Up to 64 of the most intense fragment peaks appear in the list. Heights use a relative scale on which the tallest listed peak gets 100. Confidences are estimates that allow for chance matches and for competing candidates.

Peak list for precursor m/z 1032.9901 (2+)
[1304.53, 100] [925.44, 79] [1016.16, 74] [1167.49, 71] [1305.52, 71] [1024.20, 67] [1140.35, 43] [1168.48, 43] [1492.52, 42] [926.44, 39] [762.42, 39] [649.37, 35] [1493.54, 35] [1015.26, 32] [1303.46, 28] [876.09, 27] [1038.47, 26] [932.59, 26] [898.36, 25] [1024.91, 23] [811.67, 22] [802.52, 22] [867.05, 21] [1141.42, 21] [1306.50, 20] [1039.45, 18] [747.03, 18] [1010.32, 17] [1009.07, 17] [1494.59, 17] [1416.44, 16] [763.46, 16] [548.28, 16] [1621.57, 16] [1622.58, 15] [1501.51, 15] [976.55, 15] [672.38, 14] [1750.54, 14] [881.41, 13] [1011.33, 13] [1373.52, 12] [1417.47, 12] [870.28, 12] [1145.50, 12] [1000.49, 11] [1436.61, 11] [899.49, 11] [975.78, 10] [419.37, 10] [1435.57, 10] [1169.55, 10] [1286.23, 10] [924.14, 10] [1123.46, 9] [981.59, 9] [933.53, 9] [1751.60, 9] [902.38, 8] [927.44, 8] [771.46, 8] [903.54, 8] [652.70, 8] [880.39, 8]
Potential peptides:
1. NSLEEGMHEIYLTEIMR	0.99
Mods: none | Molecular formula: C88H141N23O30S2 | Monoisotopic mass: 2063.9656 Da | Precursor error: +0.0 ppm | Matched intensity: 70% | Bonds covered: 13 of 16 | Protein match: 4Fe-4S ferredoxin-type domain-containing protein (BEMITA_LOCUS7924, A0A9P0AEI8) | Location: 48-64 | Organism: Bemisia tabaci
Peak assignments:
- y3, 419.37
- y4, 548.28
- y5, 649.37
- y10^2+, 652.70
- y12^2+, 747.03
- y6, 762.42
- y6 iso1, 763.46
- a8, 870.28
- y14^2+, 876.09
- b8, 898.36
- b8 iso1, 899.49
- y7, 925.44
- y7 iso1, 926.44
- y15^2+, 932.59
- b9-NH3, 1010.32
- b9-NH3 iso1, 1011.33
- parent-H2O^2+, 1024.20
- y8, 1038.47
- y8 iso1, 1039.45
- b10-NH3, 1123.46
- b10, 1140.35
- b10 iso1, 1141.42
- y9, 1167.49
- y9 iso1, 1168.48
- b11, 1303.46
- y10, 1304.53
- y10 iso1, 1305.52
- b12, 1416.44
- b12 iso1, 1417.47
- y11, 1435.57
- y12, 1492.52
- y12 iso1, 1493.54
- y13, 1621.57
- y13 iso1, 1622.58
- y14, 1750.54
- y14 iso1, 1751.60

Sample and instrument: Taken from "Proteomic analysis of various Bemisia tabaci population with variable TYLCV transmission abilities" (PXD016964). Organism of origin: Bemisia tabaci. Conditions of this sample: material: whole adult insects; medium: cotton seedlings. Peptides were produced with trypsin as the protease. Tandem mass spectra were obtained on LTQ Orbitrap Velos. Fragments were measured at unit resolution, so match them within 0.5 m/z.